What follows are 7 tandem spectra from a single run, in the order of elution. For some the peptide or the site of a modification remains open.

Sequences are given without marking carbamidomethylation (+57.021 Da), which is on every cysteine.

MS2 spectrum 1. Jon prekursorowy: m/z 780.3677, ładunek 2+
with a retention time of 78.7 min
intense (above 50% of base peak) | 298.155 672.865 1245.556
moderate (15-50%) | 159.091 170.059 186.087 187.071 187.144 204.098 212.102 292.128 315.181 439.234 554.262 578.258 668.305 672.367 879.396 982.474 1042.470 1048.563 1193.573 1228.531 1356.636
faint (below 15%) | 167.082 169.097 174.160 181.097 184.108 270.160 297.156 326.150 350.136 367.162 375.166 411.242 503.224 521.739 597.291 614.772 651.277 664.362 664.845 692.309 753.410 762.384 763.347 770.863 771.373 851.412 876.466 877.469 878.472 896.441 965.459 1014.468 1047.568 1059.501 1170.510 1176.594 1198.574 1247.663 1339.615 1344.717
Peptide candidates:
1) WKPPMIDNPNYQG (0.99)
Bonds covered: 6 of 12
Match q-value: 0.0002
Observed mass: 1558.721 Da
Ion assignments: 298.155: b2-NH3 | 1245.556: y11 | 668.305: int. PPMIDN | 159.091: immonium W | 554.262: int. PPMID | 187.071: y2-NH3 | 315.181: b2 | 186.087: y2-H2O | 1193.573: b10 | 204.098: y2 | 982.474: b8 | 1356.636: b11 | 1228.531: y11-NH3 | 578.258: y5 | 292.128: int. YQ | 212.102: int. NP | 439.234: int. PPMI | 965.459: b8-NH3 | 367.162: y3 | 375.166: int. PNY | 350.136: y3-NH3 | 503.224: int. PNYQ | 771.373: precursor-H2O++ | 851.412: b7-NH3 | 1339.615: b11-NH3 | 597.291: b10++ | 753.410: b6 | 184.108: int. NP-CO | 692.309: y6

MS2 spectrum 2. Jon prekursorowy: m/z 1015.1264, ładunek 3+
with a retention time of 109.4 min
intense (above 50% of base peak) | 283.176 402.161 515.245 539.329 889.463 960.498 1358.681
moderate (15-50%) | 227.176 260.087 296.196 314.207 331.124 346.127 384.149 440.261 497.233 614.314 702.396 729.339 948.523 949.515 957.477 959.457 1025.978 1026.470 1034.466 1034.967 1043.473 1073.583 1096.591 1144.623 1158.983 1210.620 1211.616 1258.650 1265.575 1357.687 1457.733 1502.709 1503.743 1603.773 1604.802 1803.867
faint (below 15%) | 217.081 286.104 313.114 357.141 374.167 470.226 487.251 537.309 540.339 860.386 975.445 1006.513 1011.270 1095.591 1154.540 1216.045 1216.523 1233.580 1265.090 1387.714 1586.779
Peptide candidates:
1) SGDAAIVDM(+15.99)VPGKPM(+31.99)CVESFSDYPPLGR (0.30)
Observed mass: 3042.357 Da
Ion assignments: 402.161: b5 | 283.176: int. PGK | 539.329: y5 | 515.245: b6 | 260.087: b3 | 384.149: b5-H2O | 1034.967: y18++ | 1026.470: y18-NH3++ | 331.124: b4 | 614.314: b7 | 702.396: y6 | 1025.978: y18-H2O++ | 497.233: b6-H2O | 729.339: b8 | 313.114: b4-H2O | 975.445: b10 | 487.251: a6 | 374.167: a5

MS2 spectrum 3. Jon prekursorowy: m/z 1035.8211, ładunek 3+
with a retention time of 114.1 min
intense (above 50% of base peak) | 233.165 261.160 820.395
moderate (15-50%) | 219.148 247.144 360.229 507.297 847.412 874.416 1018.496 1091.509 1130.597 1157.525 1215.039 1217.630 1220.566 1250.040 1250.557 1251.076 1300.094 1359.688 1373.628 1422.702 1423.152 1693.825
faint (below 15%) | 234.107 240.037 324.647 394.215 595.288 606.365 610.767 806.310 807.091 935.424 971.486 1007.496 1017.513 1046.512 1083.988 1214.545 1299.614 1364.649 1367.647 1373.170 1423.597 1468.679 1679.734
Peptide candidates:
1) FLVFVAN(+0.98)FDENDPKTFEGVDPQTTSMR (0.95)
Bonds covered: 15 of 26
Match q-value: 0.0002
Observed mass: 3104.441 Da
Ion assignments: 820.395: y7 | 261.160: b2 | 233.165: a2 | 1373.628: y24++ | 1250.557: y22++ | 360.229: b3 | 847.412: y15++ | 1693.825: y15 | 1215.039: y21++ | 507.297: b4 | 1300.094: y23++ | 1423.152: y25++ | 1220.566: y11 | 247.144: int. VF | 219.148: int. VF-CO | 1091.509: y10 | 1157.525: y20++ | 1468.679: y13 | 935.424: y8 | 1367.647: y12 | 606.365: b5 | 595.288: y5 | 1083.988: y19++

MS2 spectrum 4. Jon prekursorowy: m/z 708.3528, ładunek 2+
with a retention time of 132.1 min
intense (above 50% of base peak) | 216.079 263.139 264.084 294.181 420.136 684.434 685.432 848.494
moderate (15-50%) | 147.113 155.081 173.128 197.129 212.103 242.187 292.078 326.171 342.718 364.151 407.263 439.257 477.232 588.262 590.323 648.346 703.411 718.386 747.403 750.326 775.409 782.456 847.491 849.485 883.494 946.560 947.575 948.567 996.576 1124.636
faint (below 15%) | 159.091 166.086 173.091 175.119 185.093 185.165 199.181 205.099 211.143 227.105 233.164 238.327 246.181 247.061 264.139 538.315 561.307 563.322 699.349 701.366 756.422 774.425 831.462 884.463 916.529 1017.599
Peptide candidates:
1) CMQLTDFILKF (0.99)
Bonds covered: 6 of 10
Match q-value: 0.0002
Observed mass: 1414.691 Da
Ion assignments: 264.084: a2 | 294.181: y2 | 420.136: b3 | 292.078: b2 | 1124.636: y9 | 996.576: y8 | 477.232: int. LTDF | 364.151: int. TDF | 883.494: y7 | 407.263: y3 | 699.349: precursor-H2O++ | 166.086: y1

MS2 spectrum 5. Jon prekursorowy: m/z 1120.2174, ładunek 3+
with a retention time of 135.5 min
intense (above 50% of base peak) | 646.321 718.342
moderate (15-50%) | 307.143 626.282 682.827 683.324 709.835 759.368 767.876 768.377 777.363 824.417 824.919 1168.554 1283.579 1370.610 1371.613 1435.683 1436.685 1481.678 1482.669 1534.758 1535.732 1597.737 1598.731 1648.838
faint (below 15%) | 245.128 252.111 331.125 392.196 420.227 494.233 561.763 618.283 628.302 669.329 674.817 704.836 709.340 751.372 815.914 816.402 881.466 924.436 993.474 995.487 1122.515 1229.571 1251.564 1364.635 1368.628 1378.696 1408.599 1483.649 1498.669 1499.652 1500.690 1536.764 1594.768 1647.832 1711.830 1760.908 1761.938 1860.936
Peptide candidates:
1) NHELSGLNQEELAVLLVQSDPFFMPEICK selected as M+1 (0.85)
Bonds covered: 20 of 28
Protein's organism: Cricetulus griseus
Observed mass: 3357.630 Da (M+1 peak)
Ion assignments: 646.321: y5 | 718.342: b13++ | 1168.554: y9 | 768.377: b14++ M+1 | 767.876: b14++ | 683.324: b12++ M+1 | 682.827: b12++ | 626.282: b11++ | 307.143: y2 | 777.363: y6 | 824.919: b15++ M+1 | 1371.613: y11 M+1 | 709.835: b13-NH3++ | 1370.610: y11 | 824.417: b15++ | 1598.731: y13 M+1 | 1283.579: y10 | 1534.758: b14 | 759.368: b14-NH3++ | 1597.737: y13 | 1648.838: b15 M+1 | 1436.685: b13 M+1 | 1435.683: b13 | 1498.669: y12 | 420.227: y3 | 1251.564: b11 | 751.372: b7 | 924.436: y7 | 1647.832: b15 | 392.196: int. PFF | 245.128: int. PF | 1364.635: b12 | 993.474: b9 | 1122.515: b10 | 561.763: b10++ | 709.340: b13-H2O++ | 494.233: b4 | 1760.908: b16 | 815.914: b15-NH3++ | 252.111: b2 | 331.125: int. QSD

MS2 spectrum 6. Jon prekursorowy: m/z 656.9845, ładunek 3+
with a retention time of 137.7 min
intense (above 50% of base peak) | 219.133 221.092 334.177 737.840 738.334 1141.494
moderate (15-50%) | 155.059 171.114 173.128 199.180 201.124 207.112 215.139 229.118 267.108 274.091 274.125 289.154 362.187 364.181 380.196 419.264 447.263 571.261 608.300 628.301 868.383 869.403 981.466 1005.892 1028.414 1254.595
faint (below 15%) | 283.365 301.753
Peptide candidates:
1) YGIICMEDLIHEIYTV (0.90)
Bonds covered: 6 of 15
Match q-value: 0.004
Observed mass: 1967.932 Da
Ion assignments: 334.177: b3 | 219.133: y2 | 738.334: b6 | 737.840: b12++ | 221.092: b2 | 267.108: int. HE | 274.125: int. IC | 201.124: y2-H2O | 447.263: b4 | 380.196: int. IHE | 419.264: a4 | 229.118: int. DL | 171.114: int. GI

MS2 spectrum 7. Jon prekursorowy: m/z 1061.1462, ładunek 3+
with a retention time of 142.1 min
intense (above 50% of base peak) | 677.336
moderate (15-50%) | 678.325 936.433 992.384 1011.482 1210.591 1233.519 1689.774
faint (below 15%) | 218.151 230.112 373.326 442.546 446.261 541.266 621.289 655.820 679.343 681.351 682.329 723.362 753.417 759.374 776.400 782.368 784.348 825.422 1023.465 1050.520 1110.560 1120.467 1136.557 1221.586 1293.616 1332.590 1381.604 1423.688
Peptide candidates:
1) FGSSEIYNIVEAFDEVEDSLCVPQYNR selected as M+1 (0.60)
Observed mass: 3180.417 Da (M+1 peak)
Ion assignments: 677.336: y5 | 936.433: y7 | 1011.482: b9 | 776.400: y6 | 1136.557: y9 | 1221.586: b11-H2O | 784.348: b7 | 1110.560: b10 | 1293.616: b12-NH3 | 759.374: y6-NH3 | 621.289: b6

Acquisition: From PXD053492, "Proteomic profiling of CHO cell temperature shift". The sample is from Cricetulus griseus. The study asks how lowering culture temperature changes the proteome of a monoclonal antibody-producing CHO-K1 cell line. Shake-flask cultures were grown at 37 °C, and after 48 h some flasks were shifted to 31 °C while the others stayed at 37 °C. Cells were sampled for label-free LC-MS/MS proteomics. Recorded for this sample: strain: CHO-K1 (monoclonal antibody producing); material: cells; medium: SFM-II; treatment: 37 °C (no shift). The proteins underwent trypsin digestion. Fragmentation: HCD; instrument: Orbitrap Eclipse.